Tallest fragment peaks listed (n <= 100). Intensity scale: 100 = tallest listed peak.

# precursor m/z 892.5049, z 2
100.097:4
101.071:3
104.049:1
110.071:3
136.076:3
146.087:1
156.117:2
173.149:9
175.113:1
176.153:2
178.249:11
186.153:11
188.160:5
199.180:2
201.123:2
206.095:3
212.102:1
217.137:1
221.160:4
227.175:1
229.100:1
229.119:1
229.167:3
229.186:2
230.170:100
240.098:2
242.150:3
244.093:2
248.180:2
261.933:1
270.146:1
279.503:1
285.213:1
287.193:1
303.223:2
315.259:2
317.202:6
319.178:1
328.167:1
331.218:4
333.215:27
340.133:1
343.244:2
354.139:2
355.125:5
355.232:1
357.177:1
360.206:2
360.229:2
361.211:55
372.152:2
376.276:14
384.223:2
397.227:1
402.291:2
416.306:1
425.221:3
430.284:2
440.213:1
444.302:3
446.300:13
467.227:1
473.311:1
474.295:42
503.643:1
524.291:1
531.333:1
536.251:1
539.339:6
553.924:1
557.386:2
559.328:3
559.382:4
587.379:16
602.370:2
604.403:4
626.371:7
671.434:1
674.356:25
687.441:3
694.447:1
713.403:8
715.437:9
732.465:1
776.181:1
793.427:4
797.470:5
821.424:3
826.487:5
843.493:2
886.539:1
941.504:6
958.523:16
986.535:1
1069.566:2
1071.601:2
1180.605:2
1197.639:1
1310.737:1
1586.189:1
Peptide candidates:
  (tmt)-MLLQQDLSSYK(tmt) 0.99
Modified residues: a TMT 6/10/11-plex tag on the N-terminus and a TMT 6/10/11-plex tag on K11
Formula: C74[13C]8H136N16[15N]2O23S
Theoretical neutral mass: 1782.9956 Da
Error: -0.2 ppm
Explained intensity: 65%
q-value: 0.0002
Neutral mass: 1782.995 Da
Order not fixed by the main ion series: none
Fragment matches:
mz,ion
376.276,y1
539.339,y2
626.371,y3
713.403,y4
826.487,y5
1069.566,y7
1197.639,y8
361.211,b1
474.295,b2
587.379,b3
715.437,b4
843.493,b5
958.523,b6
1071.601,b7
1180.605,y8-NH3
333.215,a1
446.300,a2
559.382,a3
687.441,a4
199.180,int LL-CO
201.123,int LS
227.175,int LL
229.119,int DL
242.150,int LQ
244.093,int QD
355.232,int LLQ
357.177,int QDL
372.152,int QQD
101.071,Imm-Q
136.076,Imm-Y
230.170,tag ion

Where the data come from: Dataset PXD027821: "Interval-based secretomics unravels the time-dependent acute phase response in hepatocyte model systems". Sample species: Homo sapiens. Recorded for this sample: material: secretome (cell culture supernatant). enzyme=trypsin. Instrument used: Q Exactive.